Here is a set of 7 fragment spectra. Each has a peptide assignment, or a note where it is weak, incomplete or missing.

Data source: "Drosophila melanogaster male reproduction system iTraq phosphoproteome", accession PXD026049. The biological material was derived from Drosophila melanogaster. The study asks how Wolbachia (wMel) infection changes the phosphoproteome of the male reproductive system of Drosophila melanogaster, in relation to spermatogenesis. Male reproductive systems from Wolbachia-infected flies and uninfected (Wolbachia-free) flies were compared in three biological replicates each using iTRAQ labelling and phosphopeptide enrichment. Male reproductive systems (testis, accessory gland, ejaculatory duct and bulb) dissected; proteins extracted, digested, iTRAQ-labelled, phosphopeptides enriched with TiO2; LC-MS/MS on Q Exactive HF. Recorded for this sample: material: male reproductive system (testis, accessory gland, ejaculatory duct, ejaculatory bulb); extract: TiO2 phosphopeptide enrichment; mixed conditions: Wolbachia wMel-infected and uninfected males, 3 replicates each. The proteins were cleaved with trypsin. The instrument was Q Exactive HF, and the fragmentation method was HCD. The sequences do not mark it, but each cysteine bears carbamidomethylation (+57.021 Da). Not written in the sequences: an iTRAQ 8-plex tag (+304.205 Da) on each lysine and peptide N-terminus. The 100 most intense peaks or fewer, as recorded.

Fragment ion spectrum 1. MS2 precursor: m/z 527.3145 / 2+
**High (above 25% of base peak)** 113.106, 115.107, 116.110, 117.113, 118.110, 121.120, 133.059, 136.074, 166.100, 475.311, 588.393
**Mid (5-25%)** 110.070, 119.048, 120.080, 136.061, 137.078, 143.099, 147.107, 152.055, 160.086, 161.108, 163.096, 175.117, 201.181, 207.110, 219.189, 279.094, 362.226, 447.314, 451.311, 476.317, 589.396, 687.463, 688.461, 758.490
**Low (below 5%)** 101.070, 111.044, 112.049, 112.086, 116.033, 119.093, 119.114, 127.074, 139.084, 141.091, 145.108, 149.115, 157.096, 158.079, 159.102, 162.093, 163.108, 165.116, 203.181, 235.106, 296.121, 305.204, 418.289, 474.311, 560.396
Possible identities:
  GLLVAYN - very strong
Mass error: -2.7 ppm
Measured neutral mass: 1052.614 Da
Assignments: reporter 113.106, reporter 115.107, reporter 116.110, reporter 117.113, reporter 118.110, reporter 119.114, reporter 121.120, y1 133.059, imm(Y) 136.074, imm(Y) 13C 137.078, internal AY-CO 207.110, internal AY 235.106, y2-NH3 279.094, y2 296.121, b1 362.226, a2 447.314, b2 475.311, b2 13C 476.317, a3 560.396, b3 588.393, b3 13C 589.396, b4 687.463, b4 13C 688.461

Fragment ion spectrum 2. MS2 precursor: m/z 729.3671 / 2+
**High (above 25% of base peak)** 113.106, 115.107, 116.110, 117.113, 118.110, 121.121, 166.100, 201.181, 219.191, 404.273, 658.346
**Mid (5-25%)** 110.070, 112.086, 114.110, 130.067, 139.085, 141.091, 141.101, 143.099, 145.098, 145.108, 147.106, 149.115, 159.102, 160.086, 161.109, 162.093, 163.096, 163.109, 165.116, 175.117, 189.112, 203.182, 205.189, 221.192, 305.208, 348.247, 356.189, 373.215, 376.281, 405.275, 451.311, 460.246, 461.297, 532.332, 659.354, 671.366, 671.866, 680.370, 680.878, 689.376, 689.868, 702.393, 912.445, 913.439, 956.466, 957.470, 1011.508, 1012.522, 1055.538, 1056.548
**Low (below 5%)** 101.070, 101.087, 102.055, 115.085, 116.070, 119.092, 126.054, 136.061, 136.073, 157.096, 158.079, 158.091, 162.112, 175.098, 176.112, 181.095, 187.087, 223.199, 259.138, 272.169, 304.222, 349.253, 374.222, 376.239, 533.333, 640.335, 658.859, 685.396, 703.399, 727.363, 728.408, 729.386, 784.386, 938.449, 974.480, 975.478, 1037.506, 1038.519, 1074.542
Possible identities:
  VGATS[Phospho]PTSPTR - very strong
Mass error: -2.3 ppm
Measured neutral mass: 1456.720 Da
Assignments: imm(R-NH3) 112.086, reporter 113.106, reporter 114.110, reporter 115.107, reporter 116.110, reporter 117.113, reporter 118.110, reporter 121.121, y1-NH3 158.091, y1 175.117, y2-NH3 259.138, cleaved tag 305.208, y3-NH3 356.189, y3 373.215, y3 13C 374.222, a1 376.281, b1 404.273, b1 13C 405.275, y4 460.246, b2 461.297, b3 532.332, b3 13C 533.333, y6-H2O 640.335, y6 658.346, y6 13C 659.354, prec-H3PO4++ 680.370, prec-H3PO4++ 13C 680.878, b5-H3PO4 702.393, b5-H3PO4 13C 703.399, y7-H3PO4 727.363, y10-H3PO4 956.466, y10-H3PO4 13C 957.470

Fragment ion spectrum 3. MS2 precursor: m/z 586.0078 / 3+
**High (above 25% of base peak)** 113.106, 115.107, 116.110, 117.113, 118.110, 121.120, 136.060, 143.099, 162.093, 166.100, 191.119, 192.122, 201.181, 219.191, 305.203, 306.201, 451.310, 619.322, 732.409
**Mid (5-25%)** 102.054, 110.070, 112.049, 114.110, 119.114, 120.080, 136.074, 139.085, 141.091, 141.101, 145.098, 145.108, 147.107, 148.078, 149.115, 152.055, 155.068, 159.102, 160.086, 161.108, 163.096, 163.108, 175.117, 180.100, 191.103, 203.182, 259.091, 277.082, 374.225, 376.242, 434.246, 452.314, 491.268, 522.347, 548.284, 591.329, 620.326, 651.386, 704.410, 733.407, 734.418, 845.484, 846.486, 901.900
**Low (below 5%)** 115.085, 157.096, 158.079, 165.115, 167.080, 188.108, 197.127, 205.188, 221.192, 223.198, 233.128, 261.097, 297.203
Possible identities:
  ADGALLLM[Oxidation]EAK - very strong
Mass error: -2.6 ppm
Measured neutral mass: 1755.002 Da
Assignments: imm(E) 102.054, reporter 113.106, reporter 114.110, reporter 115.107, reporter 116.110, reporter 117.113, reporter 118.110, reporter 119.114, reporter 121.120, b1 376.242, y1 451.310, y1 13C 452.314, b2 491.268, y2 522.347, b3 548.284, a4 591.329, b4 619.322, b4 13C 620.326, y3 651.386, a5 704.410, b5 732.409, b5 13C 733.407, y4-CH4SO 734.418, b6 845.484, b6 13C 846.486

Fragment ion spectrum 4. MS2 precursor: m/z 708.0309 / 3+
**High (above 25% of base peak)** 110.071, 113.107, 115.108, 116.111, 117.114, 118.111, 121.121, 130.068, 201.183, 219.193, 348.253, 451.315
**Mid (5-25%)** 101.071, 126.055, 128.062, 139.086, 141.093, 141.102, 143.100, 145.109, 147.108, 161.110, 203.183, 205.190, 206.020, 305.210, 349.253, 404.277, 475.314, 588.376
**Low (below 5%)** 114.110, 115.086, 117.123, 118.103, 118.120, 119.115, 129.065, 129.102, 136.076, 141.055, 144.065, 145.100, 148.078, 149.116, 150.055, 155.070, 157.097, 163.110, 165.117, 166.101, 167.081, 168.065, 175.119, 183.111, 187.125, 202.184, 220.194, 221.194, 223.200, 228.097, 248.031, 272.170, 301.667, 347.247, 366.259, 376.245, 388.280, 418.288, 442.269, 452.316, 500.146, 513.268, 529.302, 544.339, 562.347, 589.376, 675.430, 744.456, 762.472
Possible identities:
  VASISTGSTCS[Phospho]VHK - very weak
  VASIS[Phospho]TGSTCSVHK - very weak
  VASISTGS[Phospho]TCSVHK - very weak
  VASISTGST[Phospho]CSVHK - very weak
Too few site-determining ions to place the modification firmly.
Measured neutral mass: 2121.071 Da
Assignments for the first candidate: imm(H) 110.071, reporter 113.107, reporter 114.110, reporter 115.108, reporter 116.111, reporter 117.114, reporter 117.123, reporter 118.103, reporter 118.111, reporter 118.120, reporter 119.115, reporter 121.121, cleaved tag 305.210, b1 404.277, y1 451.315, y1 13C 452.316, b2 475.314, b3-H2O 544.339, b3 562.347, y2 588.376, y2 13C 589.376, b4 675.430, b5-H2O 744.456

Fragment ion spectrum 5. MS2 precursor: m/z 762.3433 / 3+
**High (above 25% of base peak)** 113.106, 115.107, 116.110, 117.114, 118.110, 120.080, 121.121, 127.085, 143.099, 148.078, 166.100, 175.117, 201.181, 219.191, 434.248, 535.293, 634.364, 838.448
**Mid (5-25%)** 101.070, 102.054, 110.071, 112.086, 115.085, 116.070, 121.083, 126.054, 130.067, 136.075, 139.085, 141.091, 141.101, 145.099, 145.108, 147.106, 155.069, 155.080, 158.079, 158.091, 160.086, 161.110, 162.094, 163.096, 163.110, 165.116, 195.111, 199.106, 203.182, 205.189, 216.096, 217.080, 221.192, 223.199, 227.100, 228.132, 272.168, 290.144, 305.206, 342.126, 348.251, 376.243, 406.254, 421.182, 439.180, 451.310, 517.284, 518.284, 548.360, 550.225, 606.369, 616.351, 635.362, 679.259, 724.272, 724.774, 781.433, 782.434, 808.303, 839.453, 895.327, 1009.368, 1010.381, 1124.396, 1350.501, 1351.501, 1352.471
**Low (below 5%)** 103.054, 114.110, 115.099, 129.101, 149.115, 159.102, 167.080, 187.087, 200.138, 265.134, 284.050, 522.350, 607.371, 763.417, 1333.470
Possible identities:
  ETVFGPPEDNSEEEMDR - very strong
Mass error: -1.2 ppm
Measured neutral mass: 2284.008 Da
Assignments: imm(E) 102.054, imm(R-NH3) 112.086, reporter 113.106, reporter 114.110, reporter 115.107, reporter 116.110, reporter 117.114, reporter 118.110, reporter 121.121, y1-NH3 158.091, y1 175.117, y2 290.144, cleaved tag 305.206, internal PED 342.126, a1 406.254, y3 421.182, b1 434.248, internal PPED 439.180, b2-H2O 517.284, b2-H2O 13C 518.284, b2 535.293, y4 550.225, a3 606.369, a3 13C 607.371, b3-H2O 616.351, b3 634.364, b3 13C 635.362, y5 679.259, y12++ 724.272, y12++ 13C 724.774, b4 781.433, b4 13C 782.434, y6 808.303, b5 838.448, b5 13C 839.453, y7 895.327, y8 1009.368, y9 1124.396, y11-NH3 1333.470, y11 1350.501, y11 13C 1351.501

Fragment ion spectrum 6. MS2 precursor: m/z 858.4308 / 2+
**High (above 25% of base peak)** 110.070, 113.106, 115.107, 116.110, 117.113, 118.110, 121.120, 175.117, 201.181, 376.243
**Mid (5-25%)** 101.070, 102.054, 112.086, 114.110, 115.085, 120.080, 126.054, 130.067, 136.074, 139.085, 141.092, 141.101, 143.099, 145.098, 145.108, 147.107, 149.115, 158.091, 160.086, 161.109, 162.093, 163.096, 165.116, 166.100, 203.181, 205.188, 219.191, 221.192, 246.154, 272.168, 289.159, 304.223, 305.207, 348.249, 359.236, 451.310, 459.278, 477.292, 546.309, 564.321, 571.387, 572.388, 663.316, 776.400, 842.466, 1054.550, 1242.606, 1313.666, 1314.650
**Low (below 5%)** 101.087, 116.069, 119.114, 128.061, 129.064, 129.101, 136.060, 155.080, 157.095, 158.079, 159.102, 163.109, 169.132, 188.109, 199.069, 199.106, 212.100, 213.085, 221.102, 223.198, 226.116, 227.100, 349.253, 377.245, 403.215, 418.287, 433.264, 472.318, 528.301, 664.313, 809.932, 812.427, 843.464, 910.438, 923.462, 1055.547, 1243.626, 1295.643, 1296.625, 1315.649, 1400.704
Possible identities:
  ATSPDS[Phospho]SDVIIAR - weak
  ATSPDSS[Phospho]DVIIAR - very weak
Too few site-determining ions to place the modification firmly.
Measured neutral mass: 1714.847 Da
Assignments for the first candidate: imm(R-NH3) 112.086, reporter 113.106, reporter 114.110, reporter 115.107, reporter 116.110, reporter 117.113, reporter 118.110, reporter 119.114, reporter 121.120, y1-NH3 158.091, y1 175.117, y2 246.154, cleaved tag 305.207, a1 348.249, a1 13C 349.253, y3 359.236, b1 376.243, b1 13C 377.245, b2-H2O 459.278, y4 472.318, b2 477.292, b3-H2O 546.309, b3 564.321, y5 571.387, y5 13C 572.388, b5 776.400, y8-H3PO4 842.466, y8-H3PO4 13C 843.464, y10-H3PO4 1054.550, y10-H3PO4 13C 1055.547, y12-H3PO4 1242.606

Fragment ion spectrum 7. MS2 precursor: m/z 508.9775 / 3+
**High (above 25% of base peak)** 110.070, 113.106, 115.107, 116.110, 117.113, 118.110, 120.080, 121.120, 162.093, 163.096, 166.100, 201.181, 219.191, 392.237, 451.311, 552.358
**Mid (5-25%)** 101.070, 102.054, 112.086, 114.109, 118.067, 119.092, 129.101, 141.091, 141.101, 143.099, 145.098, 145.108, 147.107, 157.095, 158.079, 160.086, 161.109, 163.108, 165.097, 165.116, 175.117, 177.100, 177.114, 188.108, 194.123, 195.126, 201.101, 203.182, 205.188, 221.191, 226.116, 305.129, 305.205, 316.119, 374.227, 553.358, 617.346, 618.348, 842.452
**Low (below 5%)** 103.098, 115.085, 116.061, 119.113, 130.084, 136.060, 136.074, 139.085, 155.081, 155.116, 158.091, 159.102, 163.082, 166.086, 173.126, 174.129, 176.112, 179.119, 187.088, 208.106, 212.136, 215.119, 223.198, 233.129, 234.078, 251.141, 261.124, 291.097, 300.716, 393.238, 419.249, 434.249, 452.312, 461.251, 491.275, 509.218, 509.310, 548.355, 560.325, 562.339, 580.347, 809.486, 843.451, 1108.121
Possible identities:
  SPAGVGSITK - strong
Mass error: -1.7 ppm
Measured neutral mass: 1523.911 Da
Assignments: reporter 113.106, reporter 114.109, reporter 115.107, reporter 116.110, reporter 117.113, reporter 118.110, reporter 119.113, reporter 121.120, cleaved tag 305.205, b1 392.237, b1 13C 393.238, y1 451.311, y1 13C 452.312, y2 552.358, y2 13C 553.358, b3 560.325, b4 617.346, b4 13C 618.348, y5 809.486, b7-H2O 842.452, b7-H2O 13C 843.451